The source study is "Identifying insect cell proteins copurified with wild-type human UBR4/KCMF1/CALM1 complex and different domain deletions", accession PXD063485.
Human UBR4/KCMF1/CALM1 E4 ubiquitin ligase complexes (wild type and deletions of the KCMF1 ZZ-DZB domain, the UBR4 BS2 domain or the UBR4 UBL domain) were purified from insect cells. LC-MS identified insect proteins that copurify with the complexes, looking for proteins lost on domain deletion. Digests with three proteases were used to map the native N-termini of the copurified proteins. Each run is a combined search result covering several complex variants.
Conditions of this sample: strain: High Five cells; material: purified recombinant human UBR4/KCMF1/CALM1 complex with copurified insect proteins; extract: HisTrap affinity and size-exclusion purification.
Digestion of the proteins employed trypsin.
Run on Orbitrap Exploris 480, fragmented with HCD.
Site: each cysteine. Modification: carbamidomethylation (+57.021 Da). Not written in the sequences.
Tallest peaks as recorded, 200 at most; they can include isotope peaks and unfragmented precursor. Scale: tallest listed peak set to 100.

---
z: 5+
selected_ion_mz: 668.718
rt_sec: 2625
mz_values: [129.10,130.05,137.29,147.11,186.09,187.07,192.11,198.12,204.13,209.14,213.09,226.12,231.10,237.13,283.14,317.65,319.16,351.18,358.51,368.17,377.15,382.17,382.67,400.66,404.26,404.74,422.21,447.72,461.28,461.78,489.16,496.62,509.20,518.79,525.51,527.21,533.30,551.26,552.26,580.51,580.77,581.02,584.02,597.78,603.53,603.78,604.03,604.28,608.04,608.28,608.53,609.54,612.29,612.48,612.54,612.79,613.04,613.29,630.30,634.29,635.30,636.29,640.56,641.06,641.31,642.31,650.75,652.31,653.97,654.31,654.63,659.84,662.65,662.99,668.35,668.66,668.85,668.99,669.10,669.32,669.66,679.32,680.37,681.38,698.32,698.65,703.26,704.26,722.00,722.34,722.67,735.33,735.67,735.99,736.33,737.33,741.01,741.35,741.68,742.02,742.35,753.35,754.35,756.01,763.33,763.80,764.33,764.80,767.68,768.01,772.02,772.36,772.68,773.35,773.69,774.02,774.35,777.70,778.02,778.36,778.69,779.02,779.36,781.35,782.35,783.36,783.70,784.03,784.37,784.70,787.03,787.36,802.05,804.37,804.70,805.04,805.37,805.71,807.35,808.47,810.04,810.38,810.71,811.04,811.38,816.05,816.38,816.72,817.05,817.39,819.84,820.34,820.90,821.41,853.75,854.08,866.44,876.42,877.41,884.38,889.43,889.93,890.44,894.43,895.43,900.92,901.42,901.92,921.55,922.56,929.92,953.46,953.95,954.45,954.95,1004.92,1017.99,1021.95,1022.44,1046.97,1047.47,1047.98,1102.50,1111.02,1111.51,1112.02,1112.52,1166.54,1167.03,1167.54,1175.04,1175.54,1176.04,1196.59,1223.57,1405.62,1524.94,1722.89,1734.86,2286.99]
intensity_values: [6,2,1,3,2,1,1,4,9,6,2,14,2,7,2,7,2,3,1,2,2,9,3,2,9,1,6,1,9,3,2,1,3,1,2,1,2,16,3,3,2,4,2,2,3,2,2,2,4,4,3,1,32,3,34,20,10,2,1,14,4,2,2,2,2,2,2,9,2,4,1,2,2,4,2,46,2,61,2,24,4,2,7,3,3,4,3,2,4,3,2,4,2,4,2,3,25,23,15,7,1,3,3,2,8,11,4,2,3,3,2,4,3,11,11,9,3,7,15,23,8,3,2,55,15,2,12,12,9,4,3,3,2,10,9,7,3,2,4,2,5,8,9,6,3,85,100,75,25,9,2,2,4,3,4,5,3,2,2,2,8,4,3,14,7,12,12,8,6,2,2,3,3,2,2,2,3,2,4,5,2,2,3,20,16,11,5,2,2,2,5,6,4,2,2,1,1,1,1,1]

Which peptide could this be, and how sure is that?
HVNAETELPQGEEQHCQRCDIKFETRK (99%)

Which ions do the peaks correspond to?
mz,ion
129.10,y1-H2O+
147.11,y1+
186.09,int NA
187.07,int GE
198.12,int PQ-CO
209.14,a2+
213.09,int ET-H2O
226.12,int PQ
231.10,int ET
237.13,b2+
283.14,int PQG
317.65,b6-H2O++
351.18,b3+
382.17,b7-H2O++
382.67,b7-H2O++ M+1
404.26,y3+
404.74,y6++
422.21,b4+
447.72,b8++
461.28,y7++
461.78,y7++ M+1
518.79,y8++
533.30,y4+
551.26,b5+
552.26,b5+ M+1
634.29,b6-H2O+
635.30,b6-H2O+ M+1
652.31,b6+
680.37,y5+
681.38,y5+ M+1
722.00,y16+++
722.34,y16+++ M+1
722.67,y16+++ M+2
741.01,y17+++
741.35,y17+++ M+1
741.68,y17+++ M+2
742.02,y17+++ M+3
753.35,a7+
773.35,b14-NH3++
781.35,b7+
782.35,b7+ M+1
783.36,b7+ M+2
783.70,y18+++
784.03,y18+++ M+1
784.37,y18+++ M+2
784.70,y18+++ M+3
808.47,y6+
816.05,y19+++
816.38,y19+++ M+1
816.72,y19+++ M+2
817.05,y19+++ M+3
820.90,y12++
821.41,y12++ M+1
853.75,y20+++
854.08,y20+++ M+1
866.44,a8+
876.42,b8-H2O+
877.41,b8-NH3+
889.43,y13++
889.93,y13++ M+1
890.44,y13++ M+2
894.43,b8+
895.43,b8+ M+1
921.55,y7+
922.56,y7+ M+1
953.46,y14++
953.95,y14++ M+1
954.45,y14++ M+2
954.95,y14++ M+3
1017.99,y15++
1102.50,b10-NH3+
1111.02,y17++
1111.51,y17++ M+1
1112.02,y17++ M+2
1112.52,y17++ M+3
1166.54,y18-NH3++
1175.04,y18++
1175.54,y18++ M+1
1176.04,y18++ M+2
1223.57,y19++

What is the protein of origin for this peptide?
Zinc finger protein 613-like isoform X1 (LOC113494092, A0A7E5VIF8), residues 436 to 462.

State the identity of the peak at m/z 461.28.
The peak at m/z 461.28 is y7++: the last 7 residues (IKFETRK), charge 2+.

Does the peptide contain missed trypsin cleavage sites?
Missed sites: 3, after R18, K22 and R26.

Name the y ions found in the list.
y1, y3, y4, y5, y6, y7, y8, y12, y13, y14, y15, y16, y17, y18, y19 and y20.